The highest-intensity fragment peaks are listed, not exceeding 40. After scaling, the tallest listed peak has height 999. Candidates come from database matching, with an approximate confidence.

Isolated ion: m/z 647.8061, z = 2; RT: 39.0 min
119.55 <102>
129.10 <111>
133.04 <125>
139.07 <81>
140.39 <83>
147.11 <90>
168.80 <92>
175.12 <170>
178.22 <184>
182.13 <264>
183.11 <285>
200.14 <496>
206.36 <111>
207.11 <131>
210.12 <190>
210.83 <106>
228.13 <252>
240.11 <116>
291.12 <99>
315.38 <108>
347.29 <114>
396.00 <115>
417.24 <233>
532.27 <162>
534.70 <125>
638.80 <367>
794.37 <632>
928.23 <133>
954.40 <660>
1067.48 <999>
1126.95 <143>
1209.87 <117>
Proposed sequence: QVIC(cam)FDDLER
ID confidence: almost certain, 99%
Competing matches: n/a
Theoretical neutral mass: 1293.6023 Da; Organism: Flavobacterium johnsoniae; Neutral mass: 1293.598 Da; Residues whose order the peaks leave open: Q1-V2, F5-D6, L8-E9
Peak annotations:
119.55 <102> <n/a>
129.10 <111> <n/a>
133.04 <125> <imm. C(cam)>
139.07 <81> <n/a>
140.39 <83> <n/a>
147.11 <90> <n/a>
168.80 <92> <n/a>
175.12 <170> <y1>
178.22 <184> <n/a>
182.13 <264> <n/a>
183.11 <285> <n/a>
200.14 <496> <a2>
206.36 <111> <n/a>
207.11 <131> <n/a>
210.12 <190> <b2-H2O>
210.83 <106> <n/a>
228.13 <252> <b2>
240.11 <116> <n/a>
291.12 <99> <n/a>
315.38 <108> <n/a>
347.29 <114> <n/a>
396.00 <115> <n/a>
417.24 <233> <y3>
532.27 <162> <y4>
534.70 <125> <n/a>
638.80 <367> <p-H2O++>
794.37 <632> <y6>
928.23 <133> <n/a>
954.40 <660> <y7>
1067.48 <999> <y8>
1126.95 <143> <n/a>
1209.87 <117> <n/a>

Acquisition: In terms of species, the sample is from Flavobacterium johnsoniae UW101. Recorded for this sample: strain: UW101; extract: SDS-PAGE gel bands, trypsin digest. Enzyme used for proteolysis: trypsin. The instrument was Orbitrap Fusion Lumos.